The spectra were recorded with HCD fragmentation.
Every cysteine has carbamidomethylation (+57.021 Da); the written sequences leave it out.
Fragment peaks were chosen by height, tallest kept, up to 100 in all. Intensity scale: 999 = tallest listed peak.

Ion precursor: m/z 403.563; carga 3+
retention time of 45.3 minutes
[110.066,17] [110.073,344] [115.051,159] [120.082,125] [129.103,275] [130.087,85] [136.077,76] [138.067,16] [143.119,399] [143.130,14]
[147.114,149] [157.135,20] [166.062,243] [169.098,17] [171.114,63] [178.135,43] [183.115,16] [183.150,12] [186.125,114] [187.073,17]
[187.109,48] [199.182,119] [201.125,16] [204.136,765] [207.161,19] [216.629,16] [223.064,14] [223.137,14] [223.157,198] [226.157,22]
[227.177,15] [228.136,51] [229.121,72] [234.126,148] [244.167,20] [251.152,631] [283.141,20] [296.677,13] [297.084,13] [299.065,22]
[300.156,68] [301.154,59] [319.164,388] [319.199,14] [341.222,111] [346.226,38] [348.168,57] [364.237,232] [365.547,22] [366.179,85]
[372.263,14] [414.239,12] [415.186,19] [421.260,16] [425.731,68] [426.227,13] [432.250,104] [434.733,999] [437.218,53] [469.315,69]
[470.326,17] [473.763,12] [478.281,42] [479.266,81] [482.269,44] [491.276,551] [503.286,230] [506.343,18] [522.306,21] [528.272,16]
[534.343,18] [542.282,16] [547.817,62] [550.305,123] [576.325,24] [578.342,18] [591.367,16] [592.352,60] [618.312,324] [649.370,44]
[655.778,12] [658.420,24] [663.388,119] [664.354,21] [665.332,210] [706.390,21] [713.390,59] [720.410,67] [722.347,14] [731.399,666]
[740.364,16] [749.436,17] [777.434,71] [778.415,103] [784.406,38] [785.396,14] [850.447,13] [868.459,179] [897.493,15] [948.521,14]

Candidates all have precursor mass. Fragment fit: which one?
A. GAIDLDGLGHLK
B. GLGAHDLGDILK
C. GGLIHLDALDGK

The answer is C. A count of matched b and y ions gives 2 for A, 7 for B and 20 for C.

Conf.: 0.99
Labelled peaks:
- 147.114: y1
- 204.136: y2
- 319.164: y3
- 432.250: y4
- 216.629: y4++
- 503.286: y5
- 618.312: y6
- 731.399: y7
- 868.459: y8
- 434.733: y8++
- 491.276: y9++
- 547.817: y10++
- 365.547: y10+++
- 576.325: y11++
- 115.051: b2
- 228.136: b3
- 341.222: b4
- 478.281: b5
- 591.367: b6
- 706.390: b7
- 777.434: b8
- 129.103: y1-H2O
- 130.087: y1-NH3
- 186.125: y2-H2O
- 187.109: y2-NH3
- 301.154: y3-H2O
- 414.239: y4-H2O
- 713.390: y7-H2O
- 850.447: y8-H2O
- 425.731: y8-H2O++
- 482.269: y9-H2O++
- 749.436: a8
- 143.119: int GL-CO
- 171.114: int GL
- 187.073: int DA
- 199.182: int LI-CO
- 201.125: int LD-CO
- 223.157: int IH-CO
- 227.177: int LI
- 229.121: int LD
- 251.152: int IH
- 300.156: int LDA
- 364.237: int LIH
- 366.179: int HLD
- 415.186: int DALD
- 421.260: int GLIH
- 437.218: int HLDA
- 479.266: int IHLD
- 110.073: Imm-H